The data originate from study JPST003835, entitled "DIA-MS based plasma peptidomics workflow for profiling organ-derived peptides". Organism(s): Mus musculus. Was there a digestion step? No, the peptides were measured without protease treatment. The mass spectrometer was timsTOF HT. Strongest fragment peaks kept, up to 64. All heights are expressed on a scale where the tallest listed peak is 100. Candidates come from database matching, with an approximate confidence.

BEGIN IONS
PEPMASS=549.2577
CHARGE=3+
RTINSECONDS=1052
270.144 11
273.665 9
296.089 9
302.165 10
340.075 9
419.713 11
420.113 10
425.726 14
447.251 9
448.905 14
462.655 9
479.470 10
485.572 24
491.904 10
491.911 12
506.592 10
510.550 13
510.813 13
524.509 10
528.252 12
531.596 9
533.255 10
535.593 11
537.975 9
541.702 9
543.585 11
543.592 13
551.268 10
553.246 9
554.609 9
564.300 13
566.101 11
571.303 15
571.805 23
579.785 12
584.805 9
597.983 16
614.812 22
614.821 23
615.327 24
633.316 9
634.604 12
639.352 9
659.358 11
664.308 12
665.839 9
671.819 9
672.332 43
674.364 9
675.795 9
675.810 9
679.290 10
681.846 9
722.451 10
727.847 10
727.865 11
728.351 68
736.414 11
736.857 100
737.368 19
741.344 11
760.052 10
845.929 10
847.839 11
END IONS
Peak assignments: 425.726 (y(7) 2+), 571.303 (y(9) 2+ +YK), 614.821 (y(10) 2+ +S), 672.332 (y(11) 2+ +D), 736.857 (y(12) 2+ +E), 727.847 (y(12)-H2O 2+), 728.351 (y(12)-NH3 2+), 675.810 (b(11)-H2O 2+), 543.585 (precursor-NH3 3+), 615.327 (y(10) 2+ isotope)
What it could be:
1. [+42.0106]-MEDSYKDRTSLMK	strong, 90%
Mods: acetylation on the N-terminus
Precursor error: +1.5 ppm
Intensity explained: 34%
Bond coverage: 5 of 12
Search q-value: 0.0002
Protein: Synaptic vesicle glycoprotein 2C (Sv2c, Q69ZS6)
Residues: 1-13
Species: Mus musculus
Observed mass: 1644.751 Da
Order not fixed by the main ion series: Y5-K6, D7-K13